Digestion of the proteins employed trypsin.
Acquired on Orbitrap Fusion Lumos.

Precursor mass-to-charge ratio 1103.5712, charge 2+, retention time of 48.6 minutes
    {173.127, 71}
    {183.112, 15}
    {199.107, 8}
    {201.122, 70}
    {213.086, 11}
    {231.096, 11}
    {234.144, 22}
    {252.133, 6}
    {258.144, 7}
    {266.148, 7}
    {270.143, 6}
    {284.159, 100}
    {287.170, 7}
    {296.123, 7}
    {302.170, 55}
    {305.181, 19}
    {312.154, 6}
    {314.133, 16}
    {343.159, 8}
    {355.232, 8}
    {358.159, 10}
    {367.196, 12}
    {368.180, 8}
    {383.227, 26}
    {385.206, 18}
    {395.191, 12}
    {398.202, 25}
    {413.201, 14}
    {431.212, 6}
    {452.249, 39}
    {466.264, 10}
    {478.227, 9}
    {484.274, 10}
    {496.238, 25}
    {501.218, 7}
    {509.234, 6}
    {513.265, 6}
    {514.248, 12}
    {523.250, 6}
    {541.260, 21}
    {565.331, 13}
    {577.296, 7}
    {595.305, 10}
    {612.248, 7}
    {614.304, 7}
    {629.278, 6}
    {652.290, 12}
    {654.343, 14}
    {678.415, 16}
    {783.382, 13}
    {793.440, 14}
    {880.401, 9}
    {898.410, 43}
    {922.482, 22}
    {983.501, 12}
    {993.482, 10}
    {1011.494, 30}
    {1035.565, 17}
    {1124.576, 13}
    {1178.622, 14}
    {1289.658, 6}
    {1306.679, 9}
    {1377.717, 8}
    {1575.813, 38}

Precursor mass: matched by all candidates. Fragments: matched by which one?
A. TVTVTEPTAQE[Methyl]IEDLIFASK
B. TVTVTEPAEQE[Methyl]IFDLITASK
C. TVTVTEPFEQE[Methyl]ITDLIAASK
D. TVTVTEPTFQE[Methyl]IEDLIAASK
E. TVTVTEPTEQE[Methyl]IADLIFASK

Pick A, TVTVTEPTAQE[Methyl]IEDLIFASK. Ion types: b and y; matched: 14 for A, 5 for B, 5 for C, 6 for D and 10 for E.

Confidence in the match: 90%
Fragment assignments: a2 (173.127), b2-H2O (183.112), int PT (199.107), b2 (201.122), int TE-H2O (213.086), int TE (231.096), y2 (234.144), int PTA-H2O (252.133), int PTA (270.143), b3-H2O (284.159), y3-H2O (287.170), b3 (302.170), y3 (305.181), int AQE[Methyl] (343.159), int IED (358.159), int QE[Methyl]I-H2O (367.196), b4-H2O (383.227), int QE[Methyl]I (385.206), int PTAQ (398.202), int TVTE (431.212), y4 (452.249), b5-H2O (484.274), int E[Methyl]IED (501.218), int QE[Methyl]IE (514.248), int PTAQE[Methyl] (541.260), y5 (565.331), int PTAQE[Methyl]I (654.343), y6 (678.415), y7 (793.440), y8 (922.482), b10-NH3 (1011.494), y9 (1035.565), y10 (1178.622), y11-NH3 (1289.658), y11 (1306.679), y12 (1377.717), y14 (1575.813)